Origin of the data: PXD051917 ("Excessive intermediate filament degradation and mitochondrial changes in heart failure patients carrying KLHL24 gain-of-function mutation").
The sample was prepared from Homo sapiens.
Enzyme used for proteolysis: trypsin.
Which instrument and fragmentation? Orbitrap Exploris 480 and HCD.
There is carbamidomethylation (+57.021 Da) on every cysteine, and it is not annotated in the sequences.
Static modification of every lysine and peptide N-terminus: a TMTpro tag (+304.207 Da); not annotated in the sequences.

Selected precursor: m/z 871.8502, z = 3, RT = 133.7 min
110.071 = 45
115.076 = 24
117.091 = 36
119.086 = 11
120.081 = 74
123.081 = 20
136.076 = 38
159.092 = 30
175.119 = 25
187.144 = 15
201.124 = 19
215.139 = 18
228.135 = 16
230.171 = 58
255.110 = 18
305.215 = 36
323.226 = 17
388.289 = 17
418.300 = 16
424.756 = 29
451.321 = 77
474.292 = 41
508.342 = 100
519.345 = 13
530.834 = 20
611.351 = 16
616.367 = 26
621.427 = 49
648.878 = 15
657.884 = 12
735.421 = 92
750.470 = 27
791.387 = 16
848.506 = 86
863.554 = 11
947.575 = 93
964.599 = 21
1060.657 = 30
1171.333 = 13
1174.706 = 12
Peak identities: 508.342 -> y2; 947.575 -> b6; 735.421 -> b4; 848.506 -> b5; 451.321 -> y1; 120.081 -> immonium F; 621.427 -> y3; 474.292 -> y6-NH3^2+; 305.215 -> tag ion; 1060.657 -> b7; 750.470 -> y4; 964.599 -> y6; 201.124 -> internal VT; 215.139 -> internal IT; 228.135 -> internal LN; 187.144 -> internal IT-CO; 519.345 -> b2; 1174.706 -> b8; 863.554 -> y5
Candidate: TITDIVLNGTAFVTLEIGK
Confidence: 0.98
Modifications: only the fixed ones | Elemental formula: C107[13C]14H203N23[15N]4O35 | Monoisotopic mass: 2612.5286 Da | Backbone bonds with an ion: 12 of 18 | Organism: Homo sapiens | Precursor neutral mass: 2612.529 Da